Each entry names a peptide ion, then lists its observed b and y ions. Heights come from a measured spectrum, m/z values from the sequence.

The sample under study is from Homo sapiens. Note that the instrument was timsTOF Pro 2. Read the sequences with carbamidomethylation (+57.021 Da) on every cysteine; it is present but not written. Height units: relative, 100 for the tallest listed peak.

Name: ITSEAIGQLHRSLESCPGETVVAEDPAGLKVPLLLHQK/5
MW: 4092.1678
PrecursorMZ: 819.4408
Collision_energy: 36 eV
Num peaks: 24
431.214 87 b4
502.251 38 b5
525.314 100 y4
615.335 25 b6
707.451 93 y13++
764.964 57 y14++
811.928 64 b15++
829.485 50 y15++
848.535 44 y7
865.004 70 y16++
891.944 58 b16++
914.538 89 y17++
940.470 99 b17++
947.604 49 y8
968.981 75 b18++
1014.596 48 y19++
1033.502 53 b19++
1075.699 42 y9
1084.026 64 b20++
1156.155 35 y22++
1183.094 76 b22++
1188.783 31 y10
1400.749 45 y26++
1573.793 19 b30++

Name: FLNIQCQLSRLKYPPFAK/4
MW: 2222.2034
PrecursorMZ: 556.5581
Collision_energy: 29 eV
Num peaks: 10
261.160 20 b2
375.203 92 b3
462.271 58 y4
559.324 66 y5
660.395 100 y11++
722.387 35 y6
751.419 79 b12++
776.376 72 b6
804.440 73 y13++
868.469 90 y14++

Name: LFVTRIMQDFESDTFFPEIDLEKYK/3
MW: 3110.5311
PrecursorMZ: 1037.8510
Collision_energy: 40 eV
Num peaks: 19
438.271 33 y3
567.806 50 y9++
641.340 66 y10++
690.853 40 b11++
765.398 58 y12++
795.425 47 y6
842.406 85 b14++
989.474 100 b16++
989.560 32 b8
1004.483 40 y16++
1037.551 8 y8
1038.001 53 b17++
1061.996 41 y17++
1126.026 52 y18++
1134.604 35 y9
1281.672 46 y10
1337.641 47 b22++
1380.698 52 b11
1428.741 52 y11

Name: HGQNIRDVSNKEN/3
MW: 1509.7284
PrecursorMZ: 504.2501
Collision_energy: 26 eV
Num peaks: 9
411.204 89 b7++
504.241 100 y4
504.254 100 b9++
591.273 42 y5
625.323 62 b11++
658.831 90 y11++
689.845 52 b12++
805.369 45 y7
1007.502 30 b9